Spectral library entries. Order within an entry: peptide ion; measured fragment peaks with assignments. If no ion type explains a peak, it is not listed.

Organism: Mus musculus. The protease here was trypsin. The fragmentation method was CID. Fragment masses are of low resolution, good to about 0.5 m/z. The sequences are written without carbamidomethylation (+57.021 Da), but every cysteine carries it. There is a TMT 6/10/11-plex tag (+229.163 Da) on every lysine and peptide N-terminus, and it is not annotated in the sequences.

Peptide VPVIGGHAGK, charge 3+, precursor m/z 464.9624
<peaks>
> 321.1 -> I=180 (y4++)
> 329.1 -> I=84 (b1+)
> 349.7 -> I=47 (y5++)
> 376.2 -> I=140 (y1+)
> 378.5 -> I=137 (y6++)
> 433.2 -> I=786 (y2+)
> 434.3 -> I=161 (y2+ iso1)
> 445.4 -> I=999 (b7++)
> 459.3 -> I=869 (parent-H2O+++)
> 481.0 -> I=592 (b8++)
> 504.2 -> I=526 (y3+)
> 505.4 -> I=156 (y3+ iso1)
> 509.7 -> I=124 (b9++)
> 525.4 -> I=54 (b3+)
> 532.9 -> I=203 (y9++)
> 638.4 -> I=74 (b4+)
> 695.3 -> I=38 (b5+)
> 752.3 -> I=226 (b6+)
> 753.4 -> I=121 (b6+ iso1)
</peaks>
Assignment confidence: confident

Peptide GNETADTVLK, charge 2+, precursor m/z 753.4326
<peaks>
> 287.1 -> I=42 (b1+)
> 376.2 -> I=313 (y1+)
> 401.2 -> I=43 (b2+)
> 489.3 -> I=332 (y2+)
> 502.2 -> I=77 (a3+)
> 530.1 -> I=208 (b3+)
> 588.2 -> I=92 (y3+)
> 631.1 -> I=118 (b4+)
> 689.3 -> I=999 (y4+)
> 690.3 -> I=82 (y4+ iso1)
> 702.2 -> I=134 (b5+)
> 744.5 -> I=988 (parent-H2O++)
> 804.2 -> I=123 (y5+)
> 817.1 -> I=993 (b6+)
> 818.3 -> I=125 (b6+ iso1)
> 875.3 -> I=127 (y6+)
> 890.3 -> I=81 (a7+)
> 918.3 -> I=115 (b7+)
> 976.3 -> I=247 (y7+)
> 977.3 -> I=36 (y7+ iso1)
> 999.2 -> I=37 (b8-H2O+)
> 1017.2 -> I=225 (b8+)
> 1018.3 -> I=65 (b8+ iso1)
> 1130.4 -> I=315 (b9+)
> 1219.4 -> I=51 (y9+)
</peaks>
Assignment confidence: confident